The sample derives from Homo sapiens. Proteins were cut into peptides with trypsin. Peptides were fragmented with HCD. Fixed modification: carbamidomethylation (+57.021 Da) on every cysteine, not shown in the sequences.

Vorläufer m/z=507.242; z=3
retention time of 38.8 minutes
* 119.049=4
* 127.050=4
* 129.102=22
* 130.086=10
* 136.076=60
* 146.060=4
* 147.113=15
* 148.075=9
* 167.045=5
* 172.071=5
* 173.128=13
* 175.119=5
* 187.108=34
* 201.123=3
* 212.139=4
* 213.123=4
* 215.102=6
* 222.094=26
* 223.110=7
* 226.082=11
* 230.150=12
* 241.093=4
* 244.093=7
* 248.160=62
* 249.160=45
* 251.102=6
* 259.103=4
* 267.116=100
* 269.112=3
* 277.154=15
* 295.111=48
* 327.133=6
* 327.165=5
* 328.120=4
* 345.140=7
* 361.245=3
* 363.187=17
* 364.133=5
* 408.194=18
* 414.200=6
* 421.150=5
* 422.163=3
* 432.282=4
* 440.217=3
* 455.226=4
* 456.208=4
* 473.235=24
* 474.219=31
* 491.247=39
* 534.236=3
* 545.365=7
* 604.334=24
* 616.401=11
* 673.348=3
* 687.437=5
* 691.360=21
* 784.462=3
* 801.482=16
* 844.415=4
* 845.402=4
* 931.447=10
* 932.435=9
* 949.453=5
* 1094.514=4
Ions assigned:
m/z 129.102: y1-H2O
m/z 130.086: y1-NH3
m/z 136.076: imm Y
m/z 147.113: y1
m/z 172.071: int. GN
m/z 173.128: int. SL-CO
m/z 201.123: int. SL
m/z 230.150: y2-H2O
m/z 241.093: int. SGN-H2O
m/z 244.093: int. QD
m/z 248.160: y2
m/z 249.160: int. YI-CO
m/z 251.102: int. YS
m/z 259.103: int. SGN
m/z 267.116: a2
m/z 277.154: int. YI
m/z 295.111: b2
m/z 345.140: int. QDT
m/z 363.187: y3
m/z 408.194: b3
m/z 440.217: int. YIY
m/z 473.235: y4-H2O
m/z 474.219: y4-NH3
m/z 491.247: y4
m/z 604.334: y5
m/z 673.348: y6-H2O
m/z 691.360: y6
m/z 844.415: y8-H2O
m/z 845.402: y8-NH3
m/z 931.447: y9-H2O
m/z 932.435: y9-NH3
m/z 949.453: y9
m/z 1094.514: y10-H2O
Top candidate: MYIYSGNSLQDTK
Estimated confidence: very high, 99%
Next best: none
Mods: none | Share of listed intensity explained: 75% | Taxon: Homo sapiens | Observed mass: 1518.704 Da